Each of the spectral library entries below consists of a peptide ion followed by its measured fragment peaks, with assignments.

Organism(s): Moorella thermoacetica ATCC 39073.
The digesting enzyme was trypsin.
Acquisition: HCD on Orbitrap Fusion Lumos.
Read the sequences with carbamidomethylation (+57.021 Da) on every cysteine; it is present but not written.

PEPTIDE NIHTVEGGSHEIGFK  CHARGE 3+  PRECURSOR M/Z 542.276
110.072  0.80 "immonium H"
120.081  0.24 "immonium F"
129.102  0.78 "y1-H2O+"
130.087  0.43 "y1-NH3+"
136.076  0.24
147.113  0.53 "y1+"
155.118  0.11
159.092  0.11
173.128  0.36
175.119  0.41
178.242  0.54
183.113  0.21
200.139  0.81 "a2+"
201.124  0.25
215.139  0.12
226.119  0.14
239.114  0.22
243.135  0.23
244.167  0.13
300.154  0.12 "int. EIG"
311.136  0.19
347.184  0.23 "b3-H2O+"
351.204  0.20 "y3+"
359.176  0.15
365.193  0.16 "b3+"
365.700  0.19 "y6++"
372.179  0.17
456.227  0.28
460.560  0.32
464.288  0.16 "y4+"
466.238  0.29 "b4+"
466.564  0.47 "y13+++"
467.706  0.12
501.584  0.14
506.245  0.18
507.585  0.14
520.920  0.39
521.589  0.24
524.248  0.16
526.924  0.23
527.262  0.25
530.595  0.13
533.265  0.13
536.271  0.12 "p-H2O+++"
536.596  0.20 "p-NH3+++"
579.335  1.00
580.349  0.25
581.270  0.18 "b11++"
593.330  0.20 "y5+"
610.271  0.12
612.292  0.12
630.812  0.14 "y12++"
668.306  0.11
690.340  0.40 "y13-H2O++"
692.423  0.15
699.347  0.48 "y13++"
730.390  0.15 "y6+"
793.463  0.32
807.403  0.17
898.432  0.15
931.464  0.22 "y9+"
936.453  0.12
1060.503  0.23 "y10+"
1159.580  0.14 "y11+"
ID confidence: 0.99

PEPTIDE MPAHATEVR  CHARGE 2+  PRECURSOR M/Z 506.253
110.072  0.36 "immonium H"
129.102  0.49
130.087  0.33
136.076  0.10
141.102  0.10 "int. PA-CO"
142.068  0.07
147.113  0.53
156.077  0.18
158.092  0.12 "y1-NH3+"
169.098  0.08 "int. PA"
175.119  0.48 "y1+"
178.239  0.07
181.109  0.09 "int. AH-CO"
186.124  0.08
187.090  0.20
199.181  0.06
201.106  0.12 "a2+"
209.104  0.35 "int. AH"
229.099  0.10 "b2+"
235.092  0.10
240.135  0.12
244.129  0.09 "y4-NH3++"
247.111  0.07
252.133  0.06
255.145  0.53
258.145  0.33
261.124  0.07
272.172  0.15
274.187  0.62 "y2+"
276.155  0.19
277.159  0.20
282.127  0.11 "b3-H2O+"
300.138  0.19 "b3+"
306.156  0.12 "int. PAH"
347.192  0.20
347.685  0.07 "y6-H2O++"
356.691  0.81 "y6++"
364.171  0.08
377.195  0.07 "int. PAHA"
378.709  0.06
392.210  0.18 "y7++"
397.203  0.10
409.194  0.06
428.262  0.08
431.731  0.06 "y8-H2O++"
440.736  0.52 "y8++"
456.257  0.62
489.255  0.07
501.229  0.06
504.278  0.37 "y4+"
557.330  0.14
575.315  1.00 "y5+"
638.399  0.36
666.395  0.66
709.436  0.44
712.374  0.55 "y6+"
714.367  0.09
737.431  0.68
738.444  0.11
783.411  0.63 "y7+"
838.479  0.40
866.474  0.51
880.464  0.44 "y8+"
884.489  0.09
ID confidence: 0.99